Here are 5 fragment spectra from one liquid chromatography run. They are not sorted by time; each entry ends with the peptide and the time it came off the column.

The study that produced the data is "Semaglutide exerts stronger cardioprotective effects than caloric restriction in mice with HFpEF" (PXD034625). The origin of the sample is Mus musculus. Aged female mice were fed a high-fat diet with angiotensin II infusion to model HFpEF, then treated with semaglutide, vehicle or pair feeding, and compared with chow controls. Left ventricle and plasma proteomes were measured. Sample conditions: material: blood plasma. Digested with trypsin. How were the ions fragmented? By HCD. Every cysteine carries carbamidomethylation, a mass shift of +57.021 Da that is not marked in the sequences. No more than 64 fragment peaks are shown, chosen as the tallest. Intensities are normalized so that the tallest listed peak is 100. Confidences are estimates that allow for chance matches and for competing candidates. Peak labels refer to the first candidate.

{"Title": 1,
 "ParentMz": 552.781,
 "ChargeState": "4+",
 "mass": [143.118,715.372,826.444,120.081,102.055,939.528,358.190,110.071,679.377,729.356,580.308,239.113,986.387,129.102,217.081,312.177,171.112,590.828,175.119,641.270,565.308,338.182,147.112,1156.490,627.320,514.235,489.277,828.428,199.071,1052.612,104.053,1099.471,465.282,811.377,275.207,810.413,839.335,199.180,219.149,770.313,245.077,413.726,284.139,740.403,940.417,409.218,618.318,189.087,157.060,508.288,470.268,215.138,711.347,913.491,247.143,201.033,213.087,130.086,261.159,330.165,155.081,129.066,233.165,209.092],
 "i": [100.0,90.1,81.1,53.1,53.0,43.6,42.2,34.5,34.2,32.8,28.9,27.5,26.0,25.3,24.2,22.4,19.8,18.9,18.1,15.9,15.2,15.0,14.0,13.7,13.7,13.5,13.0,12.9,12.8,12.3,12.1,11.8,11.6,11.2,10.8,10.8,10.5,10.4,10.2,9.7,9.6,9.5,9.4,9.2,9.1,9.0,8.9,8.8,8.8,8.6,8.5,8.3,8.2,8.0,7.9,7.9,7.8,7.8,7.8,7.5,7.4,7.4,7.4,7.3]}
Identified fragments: 147.11: y1, 275.21: y2, 465.28: y3, 580.31: y4, 679.38: y5, 826.44: y6, 413.73: y6++, 939.53: y7, 470.27: y7++, 1052.61: y8, 171.11: b2, 409.22: b4, 508.29: b5, 565.31: b6, 811.38: b8, 940.42: b9, 1156.49: b11, 129.10: y1-H2O, 130.09: y1-NH3, 143.12: a2, 189.09: int(ES-CO), 199.07: int(ES-H2O), 217.08: int(ES), 219.15: int(FV-CO), 233.17: int(IF-CO), 239.11: int(TH), 245.08: int(DE), 247.14: int(FV), 261.16: int(IF), 330.17: int(SEI), 338.18: int(VTH), 102.06: immonium E, 104.05: immonium M, 110.07: immonium H, 120.08: immonium F
Proposed sequence: AVTHVGMDESEIIFVDW[Trp->Kynurenin]KK [fairly confident]
RT (min): 42.7

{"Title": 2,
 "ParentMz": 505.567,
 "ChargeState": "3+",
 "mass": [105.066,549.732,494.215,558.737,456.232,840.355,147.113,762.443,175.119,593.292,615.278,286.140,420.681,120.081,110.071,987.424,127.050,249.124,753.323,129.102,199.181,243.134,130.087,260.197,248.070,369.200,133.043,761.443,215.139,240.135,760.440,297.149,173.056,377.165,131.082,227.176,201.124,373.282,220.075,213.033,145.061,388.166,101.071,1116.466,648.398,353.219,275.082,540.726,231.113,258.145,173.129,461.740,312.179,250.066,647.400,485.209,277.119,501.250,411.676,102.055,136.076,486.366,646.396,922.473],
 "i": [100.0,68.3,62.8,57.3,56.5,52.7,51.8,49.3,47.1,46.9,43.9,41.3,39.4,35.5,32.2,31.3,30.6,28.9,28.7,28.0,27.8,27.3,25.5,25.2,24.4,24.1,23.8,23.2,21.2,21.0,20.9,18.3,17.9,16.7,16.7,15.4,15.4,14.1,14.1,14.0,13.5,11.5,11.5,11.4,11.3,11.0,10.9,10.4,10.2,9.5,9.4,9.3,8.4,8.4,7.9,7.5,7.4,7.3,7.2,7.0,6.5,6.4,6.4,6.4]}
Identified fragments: 175.12: y1, 312.18: y2, 369.20: y3, 456.23: y4, 593.29: y5, 297.15: y5++, 753.32: y6, 377.17: y6++, 840.36: y7, 420.68: y7++, 987.42: y8, 494.22: y8++, 1116.47: y9, 558.74: y9++, 615.28: y10++, 173.06: b2, 286.14: b3, 411.68: y7-H2O++, 485.21: y8-H2O++, 549.73: y9-H2O++, 145.06: a2, 258.15: a3, 199.18: int(LL-CO), 215.14: int(LE-CO), 220.08: int(SC-CO), 227.18: int(LL), 243.13: int(LE), 248.07: int(SC), 249.12: int(EF-CO), 277.12: int(EF), 102.06: immonium E, 110.07: immonium H, 120.08: immonium F, 133.04: immonium C(cam)
Proposed sequence: GDLLEFSCHSGHR [confident]
RT (min): 24.9

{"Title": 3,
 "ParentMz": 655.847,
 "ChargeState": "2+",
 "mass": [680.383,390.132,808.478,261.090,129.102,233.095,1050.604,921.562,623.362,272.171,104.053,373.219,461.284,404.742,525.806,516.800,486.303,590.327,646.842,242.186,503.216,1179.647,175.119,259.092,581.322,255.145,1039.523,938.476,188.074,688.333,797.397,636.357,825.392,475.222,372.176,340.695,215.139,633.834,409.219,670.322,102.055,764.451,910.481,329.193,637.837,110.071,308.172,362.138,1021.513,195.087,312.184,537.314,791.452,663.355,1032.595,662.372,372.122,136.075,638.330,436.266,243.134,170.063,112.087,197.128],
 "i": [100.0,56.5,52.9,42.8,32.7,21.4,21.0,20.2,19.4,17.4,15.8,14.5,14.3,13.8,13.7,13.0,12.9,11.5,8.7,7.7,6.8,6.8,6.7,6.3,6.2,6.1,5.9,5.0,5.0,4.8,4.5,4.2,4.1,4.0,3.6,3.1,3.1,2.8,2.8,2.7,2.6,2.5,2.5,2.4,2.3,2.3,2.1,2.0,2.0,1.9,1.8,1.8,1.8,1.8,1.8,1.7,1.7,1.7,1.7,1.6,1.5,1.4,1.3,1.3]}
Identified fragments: 175.12: y1, 272.17: y2, 373.22: y3, 486.30: y4, 623.36: y5, 312.18: y5++, 680.38: y6, 340.70: y6++, 808.48: y7, 404.74: y7++, 921.56: y8, 461.28: y8++, 1050.60: y9, 525.81: y9++, 1179.65: y10, 590.33: y10++, 261.09: b2, 390.13: b3, 503.22: b4, 688.33: b6, 825.39: b7, 938.48: b8, 1039.52: b9, 255.15: y2-NH3, 662.37: y6-H2O, 663.36: y6-NH3, 791.45: y7-NH3, 1032.60: y9-H2O, 516.80: y9-H2O++, 581.32: y10-H2O++, 372.12: b3-H2O, 670.32: b6-H2O, 1021.51: b9-H2O, 233.10: a2, 362.14: a3, 475.22: a4, 797.40: a7, 910.48: a8, 646.84: p-H2O++, 195.09: int(GH), 197.13: int(LT-H2O), 215.14: int(LT), 242.19: int(LK), 243.13: int(EL), 259.09: int(EE), 308.17: int(GHL), 372.18: int(EEL), 409.22: int(GHLT), 436.27: int(LKGH), 102.06: immonium E, 104.05: immonium M, 110.07: immonium H, 112.09: immonium R-NH3
Proposed sequence: MEELKGHLTPR [confident]
RT (min): 16.6

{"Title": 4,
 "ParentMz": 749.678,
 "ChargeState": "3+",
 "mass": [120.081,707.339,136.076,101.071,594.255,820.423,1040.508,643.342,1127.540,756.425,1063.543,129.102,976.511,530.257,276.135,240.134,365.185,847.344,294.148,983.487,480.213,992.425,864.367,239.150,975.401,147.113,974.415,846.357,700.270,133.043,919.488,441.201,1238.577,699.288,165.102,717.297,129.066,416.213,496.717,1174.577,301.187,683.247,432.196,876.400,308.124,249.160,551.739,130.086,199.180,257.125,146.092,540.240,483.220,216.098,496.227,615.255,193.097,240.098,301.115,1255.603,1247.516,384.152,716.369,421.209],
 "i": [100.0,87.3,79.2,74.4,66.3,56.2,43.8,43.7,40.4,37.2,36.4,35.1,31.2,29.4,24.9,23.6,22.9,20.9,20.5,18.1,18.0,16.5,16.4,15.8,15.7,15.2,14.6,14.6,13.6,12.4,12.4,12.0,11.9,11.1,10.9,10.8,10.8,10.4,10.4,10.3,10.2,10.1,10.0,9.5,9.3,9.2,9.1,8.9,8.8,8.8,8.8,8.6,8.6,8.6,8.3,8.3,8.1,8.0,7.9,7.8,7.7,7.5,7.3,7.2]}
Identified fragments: 147.11: y1, 294.15: y2, 365.19: y3, 480.21: y4, 594.26: y5, 707.34: y6, 820.42: y7, 983.49: y8, 1040.51: y9, 1127.54: y10, 1255.60: y11, 717.30: b6, 864.37: b7, 992.43: b8, 496.72: b8++, 129.10: y1-H2O, 130.09: y1-NH3, 301.19: y3-CH4SO, 416.21: y4-CH4SO, 530.26: y5-CH4SO, 643.34: y6-CH4SO, 756.43: y7-CH4SO, 919.49: y8-CH4SO, 976.51: y9-CH4SO, 1063.54: y10-CH4SO, 1238.58: y11-NH3, 239.15: b2-H2O, 240.13: b2-NH3, 120.08: b2-H2O++, 483.22: b4-NH3, 540.24: b5-NH3, 699.29: b6-H2O, 700.27: b6-NH3, 846.36: b7-H2O, 847.34: b7-NH3, 974.42: b8-H2O, 975.40: b8-NH3, 551.74: b9-H2O++, 1247.52: b11-NH3, 101.07: a1, 216.10: int(QS), 257.13: int(QQ), 276.14: int(FQ), 301.12: int(ENG), 308.12: int(SGY), 421.21: int(SGYL), 133.04: immonium C(cam), 136.08: immonium Y
Proposed sequence: QKENGCFQQSGYLLNN[Deamidated]AM[Oxidation]K [confident]
RT (min): 26.6

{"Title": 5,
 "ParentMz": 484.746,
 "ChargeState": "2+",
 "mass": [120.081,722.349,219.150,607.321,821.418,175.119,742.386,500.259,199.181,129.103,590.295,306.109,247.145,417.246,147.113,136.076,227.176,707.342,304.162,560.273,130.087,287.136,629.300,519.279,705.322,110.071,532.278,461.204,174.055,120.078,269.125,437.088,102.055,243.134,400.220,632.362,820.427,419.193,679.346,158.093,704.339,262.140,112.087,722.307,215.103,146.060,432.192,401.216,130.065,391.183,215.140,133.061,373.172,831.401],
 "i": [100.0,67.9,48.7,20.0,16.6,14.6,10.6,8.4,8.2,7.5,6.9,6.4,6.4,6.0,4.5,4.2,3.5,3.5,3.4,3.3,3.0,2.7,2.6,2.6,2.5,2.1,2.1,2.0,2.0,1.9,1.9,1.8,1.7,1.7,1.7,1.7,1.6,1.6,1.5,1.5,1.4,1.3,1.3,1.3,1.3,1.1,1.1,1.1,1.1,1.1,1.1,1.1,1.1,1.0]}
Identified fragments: 175.12: y1, 304.16: y2, 417.25: y3, 607.32: y4, 722.35: y5, 821.42: y6, 247.15: b2, 158.09: y1-NH3, 287.14: y2-NH3, 400.22: y3-NH3, 590.30: y4-NH3, 704.34: y5-H2O, 705.32: y5-NH3, 219.15: a2, 215.10: int(VD), 215.14: int(IE-CO), 243.13: int(IE), 306.11: int(DW[Trp->Kynurenin]), 419.19: int(DW[Trp->Kynurenin]I), 102.06: immonium E, 112.09: immonium R-NH3, 120.08: immonium F
Proposed sequence: FVDW[Trp->Kynurenin]IER [fairly confident]
RT (min): 34.2